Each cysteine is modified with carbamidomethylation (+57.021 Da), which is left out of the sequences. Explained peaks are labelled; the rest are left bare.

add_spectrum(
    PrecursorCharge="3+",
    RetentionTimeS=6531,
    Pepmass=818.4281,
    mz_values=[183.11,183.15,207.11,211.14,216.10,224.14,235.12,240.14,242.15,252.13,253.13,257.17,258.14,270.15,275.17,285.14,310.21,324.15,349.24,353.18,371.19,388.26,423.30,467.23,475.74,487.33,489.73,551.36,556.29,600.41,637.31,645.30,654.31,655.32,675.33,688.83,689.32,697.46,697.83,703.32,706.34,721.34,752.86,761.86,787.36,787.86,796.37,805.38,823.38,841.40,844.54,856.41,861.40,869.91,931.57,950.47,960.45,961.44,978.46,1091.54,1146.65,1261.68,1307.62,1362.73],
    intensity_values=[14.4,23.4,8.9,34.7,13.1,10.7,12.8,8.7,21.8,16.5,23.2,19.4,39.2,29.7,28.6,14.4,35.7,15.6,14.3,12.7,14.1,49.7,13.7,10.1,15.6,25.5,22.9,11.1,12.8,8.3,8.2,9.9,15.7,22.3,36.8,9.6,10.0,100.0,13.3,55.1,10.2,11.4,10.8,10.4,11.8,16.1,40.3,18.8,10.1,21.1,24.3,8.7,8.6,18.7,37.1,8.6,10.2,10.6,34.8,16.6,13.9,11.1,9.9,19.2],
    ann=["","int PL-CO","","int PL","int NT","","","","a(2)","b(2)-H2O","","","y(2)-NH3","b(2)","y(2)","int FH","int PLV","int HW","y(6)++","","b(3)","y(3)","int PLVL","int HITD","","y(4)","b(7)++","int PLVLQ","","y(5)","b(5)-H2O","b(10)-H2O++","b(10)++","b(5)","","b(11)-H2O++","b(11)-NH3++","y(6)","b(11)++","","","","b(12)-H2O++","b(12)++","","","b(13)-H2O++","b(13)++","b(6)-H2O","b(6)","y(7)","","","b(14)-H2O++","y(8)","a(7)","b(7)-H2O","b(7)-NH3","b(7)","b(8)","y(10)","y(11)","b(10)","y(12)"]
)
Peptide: [Acetyl]-LNTFHWHITDSQSFPLVLQK
Match confidence: 0.90
Competing matches: nothing close
PTMs: acetylation on the N-terminus | Elemental formula: C115H169N29O31 | Calculated monoisotopic mass: 2452.2539 Da | Precursor error: +3.5 ppm | Explained intensity: 76% | Bonds covered: 16 of 19 | Measured neutral mass: 2452.262 Da

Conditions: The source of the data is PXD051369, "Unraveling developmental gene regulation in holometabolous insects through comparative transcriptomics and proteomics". The sample was obtained from Bombyx mori. Conditions of this sample: material: whole animal; time: pupa, day 3 post-pupation; stage: pupa. The sample was digested using trypsin. Measured on Orbitrap Exploris 480 (HCD).